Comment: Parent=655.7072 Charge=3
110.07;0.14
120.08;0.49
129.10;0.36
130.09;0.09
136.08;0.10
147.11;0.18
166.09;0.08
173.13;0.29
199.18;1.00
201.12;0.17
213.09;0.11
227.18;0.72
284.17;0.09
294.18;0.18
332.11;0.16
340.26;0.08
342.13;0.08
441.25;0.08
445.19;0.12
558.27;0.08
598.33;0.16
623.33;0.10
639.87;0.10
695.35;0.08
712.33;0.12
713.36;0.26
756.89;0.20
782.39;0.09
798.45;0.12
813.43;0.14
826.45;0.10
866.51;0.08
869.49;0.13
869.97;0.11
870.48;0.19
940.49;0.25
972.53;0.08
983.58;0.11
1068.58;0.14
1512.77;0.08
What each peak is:
147.11,y1
294.18,y2
441.25,y3
713.36,y6
826.45,y7
940.49,y8
1068.58,y9
1512.77,y13
756.89,y13 2+
813.43,y14 2+
869.97,y15 2+
227.18,b2
340.26,b3
129.10,y1-H2O
130.09,y1-NH3
695.35,y6-H2O
199.18,a2
173.13,int(IS-CO)
201.12,int(IS)
332.11,int(SED)
445.19,int(ISED)
120.08,F immonium
870.48,y15 2+ iso1
ID: ILLISEDLKNIGNTFFK
ID confidence: 99%
Other possibilities: none found
Mods: none
Elemental formula: C92H149N21O26
Calculated mass: 1964.0983 Da
Mass error: +0.8 ppm
Bonds covered: 10 of 16
Taxon: Mus musculus

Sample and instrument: Sample species: Mus musculus. FASP digestion (TCEP reduction, iodoacetamide alkylation, trypsin/LysC), C18 StageTip desalting; nanoLC on 50 cm C18 column, 150 min gradient, Orbitrap Exploris 480, data-dependent HCD acquisition, label-free quantification. The proteins were cleaved with trypsin. For these measurements the instrument was Orbitrap Exploris 480 and fragmentation was done by HCD.